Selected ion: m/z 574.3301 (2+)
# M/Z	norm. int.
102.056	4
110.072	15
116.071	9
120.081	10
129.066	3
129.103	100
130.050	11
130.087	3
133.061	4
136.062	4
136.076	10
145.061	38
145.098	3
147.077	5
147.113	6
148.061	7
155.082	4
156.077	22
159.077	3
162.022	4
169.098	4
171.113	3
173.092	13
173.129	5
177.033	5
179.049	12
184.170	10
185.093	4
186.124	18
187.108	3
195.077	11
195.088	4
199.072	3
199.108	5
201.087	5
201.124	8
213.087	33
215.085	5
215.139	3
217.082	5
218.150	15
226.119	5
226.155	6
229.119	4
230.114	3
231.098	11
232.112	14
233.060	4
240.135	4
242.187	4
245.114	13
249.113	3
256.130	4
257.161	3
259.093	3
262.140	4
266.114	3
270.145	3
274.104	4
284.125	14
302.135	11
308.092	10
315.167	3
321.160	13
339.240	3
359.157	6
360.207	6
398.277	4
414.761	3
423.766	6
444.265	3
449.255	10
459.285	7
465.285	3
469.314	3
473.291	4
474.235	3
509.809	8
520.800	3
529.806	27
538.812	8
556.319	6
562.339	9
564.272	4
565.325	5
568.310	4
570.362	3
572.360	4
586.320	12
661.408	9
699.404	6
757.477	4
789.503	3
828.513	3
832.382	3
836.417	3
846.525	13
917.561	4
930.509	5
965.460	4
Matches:
1. [Acetyl]-STAGKVIKCKA: almost certain
Mods: acetylation on the N-terminus; Calculated monoisotopic mass: 1146.6431 Da; Bonds covered: 10 of 10; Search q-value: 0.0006; Measured neutral mass: 1146.646 Da
Peak labels: 218.150 y2 +KA, 321.160 y3 +C, 449.255 y4 +K, 562.339 y5 +I, 661.408 y6 +V, 789.503 y7 +K, 846.525 y8 +G, 423.766 y8^2, 917.561 y9 +A, 459.285 y9^2, 509.809 y10^2 +T, 130.050 b1 +[Acetyl]-S, 231.098 b2 +T, 302.135 b3 +A, 359.157 b4 +G, 586.320 b6 +KV, 699.404 b7 +I, 930.509 b9 +KC, 529.806 b10^2 +K, 201.124 y2-17, 213.087 b2-18, 284.125 b3-18, 568.310 b6-18, 520.800 b10-18^2, 102.056 a1, 565.325 prec-18^2, 230.114 internal TAG, 257.161 internal AGK, 360.207 internal KCK, 398.277 internal GKVI, 444.265 internal VIKC, 473.291 internal IKCK

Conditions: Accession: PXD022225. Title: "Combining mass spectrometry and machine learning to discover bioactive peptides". Species: Mus musculus. Measurement was carried out with no protease digestion. MS2 fragmentation method: HCD.